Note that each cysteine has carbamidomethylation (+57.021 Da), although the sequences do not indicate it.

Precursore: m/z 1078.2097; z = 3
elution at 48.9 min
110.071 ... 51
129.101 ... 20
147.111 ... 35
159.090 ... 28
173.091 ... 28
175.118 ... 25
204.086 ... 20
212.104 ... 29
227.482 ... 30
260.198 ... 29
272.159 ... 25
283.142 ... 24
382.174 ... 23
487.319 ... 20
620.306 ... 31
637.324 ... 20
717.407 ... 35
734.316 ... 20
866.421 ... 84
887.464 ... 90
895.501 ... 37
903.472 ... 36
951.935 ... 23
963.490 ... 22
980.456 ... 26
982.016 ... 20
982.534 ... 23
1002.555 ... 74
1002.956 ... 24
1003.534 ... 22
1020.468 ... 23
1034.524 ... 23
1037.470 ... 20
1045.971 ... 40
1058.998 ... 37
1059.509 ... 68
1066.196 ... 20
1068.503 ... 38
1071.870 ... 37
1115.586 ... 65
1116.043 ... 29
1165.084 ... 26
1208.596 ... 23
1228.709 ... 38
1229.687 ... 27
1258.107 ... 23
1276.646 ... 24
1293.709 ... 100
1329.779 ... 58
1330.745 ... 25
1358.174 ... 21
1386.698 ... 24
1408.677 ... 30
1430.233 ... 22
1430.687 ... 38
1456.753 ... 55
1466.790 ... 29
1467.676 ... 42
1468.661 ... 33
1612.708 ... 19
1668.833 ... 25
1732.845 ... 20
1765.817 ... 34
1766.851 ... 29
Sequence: TAVIDHHNYDVSDLGQHTLIVADTENLLK as its M+1 isotope
Assignment confidence: 70%
Not ruled out: other 30%
Observed mass: 3231.607 Da (M+1 peak)
Peak assignments: 110.07 immonium H | 129.10 y1-H2O | 147.11 y1 | 173.09 b2 | 260.20 y2 | 272.16 b3 | 487.32 y4 | 637.32 b6 | 717.41 y6 | 734.32 b13^2+ | 903.47 y8 | 951.94 b17^2+ | 1002.56 y9 | 1059.00 b19^2+ | 1059.51 b19^2+ isotope | 1071.87 parent-H2O^3+ | 1165.08 b21^2+ | 1228.71 y11 | 1258.11 b23^2+ | 1329.78 y12 | 1358.17 y24-NH3^2+ | 1466.79 y13 | 1467.68 b13 | 1765.82 b16

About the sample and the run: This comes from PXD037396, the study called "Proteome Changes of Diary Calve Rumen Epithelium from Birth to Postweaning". The sample was obtained from Bos taurus. Conditions of this sample: strain: Holstein; material: rumen epithelium. Proteins were proteolysed with trypsin. Data were collected with HCD fragmentation on Q Exactive HF.